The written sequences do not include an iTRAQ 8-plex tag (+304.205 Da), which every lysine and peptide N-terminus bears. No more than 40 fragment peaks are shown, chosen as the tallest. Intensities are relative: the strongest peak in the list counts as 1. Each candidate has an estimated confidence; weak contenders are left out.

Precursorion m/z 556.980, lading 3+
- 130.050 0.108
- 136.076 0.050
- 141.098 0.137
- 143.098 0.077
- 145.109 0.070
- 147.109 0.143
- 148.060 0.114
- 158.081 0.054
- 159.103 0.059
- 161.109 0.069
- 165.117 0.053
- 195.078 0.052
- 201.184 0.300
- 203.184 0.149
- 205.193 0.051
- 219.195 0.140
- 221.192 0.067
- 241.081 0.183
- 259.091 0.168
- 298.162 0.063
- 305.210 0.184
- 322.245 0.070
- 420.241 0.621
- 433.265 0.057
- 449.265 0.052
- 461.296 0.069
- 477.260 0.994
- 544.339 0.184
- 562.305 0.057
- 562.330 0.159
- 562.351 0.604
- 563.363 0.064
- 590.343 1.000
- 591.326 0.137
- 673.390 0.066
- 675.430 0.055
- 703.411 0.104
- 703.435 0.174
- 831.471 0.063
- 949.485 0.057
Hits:
#1 DGLIQKEEE, 0.99
PTMs: only the fixed ones
Chemical formula: C58[13C]14H121N17[15N]2O25
Monoisotopic mass: 1667.9191 Da
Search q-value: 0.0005
Protein: Small ribosomal subunit protein eS24 (rps24e, A0A097QST6)
Protein positions: 90-98
Species: Thermococcus eurythermalis
Order not shown by the fragments: K6-E8
Identified fragments:
m/z 148.060: y1
m/z 420.241: b1
m/z 477.260: b2
m/z 590.343: b3
m/z 703.435: b4
m/z 831.471: b5
m/z 130.050: y1-H2O
m/z 259.091: y2-H2O
m/z 949.485: y5-NH3
m/z 449.265: a2
m/z 562.351: a3
m/z 675.430: a4
m/z 305.210: intact tag
m/z 563.363: a3 iso1

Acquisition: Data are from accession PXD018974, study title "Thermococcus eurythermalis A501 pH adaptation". Species sampled: Thermococcus eurythermalis. Sample details: strain: A501; material: cells; medium: Thermococcales rich medium; time: mid-exponential phase; mixed conditions: pH 4, pH 7 (control), pH 9; genome: CP008887-CP008888. enzyme=trypsin. Instrument = TripleTOF 5600.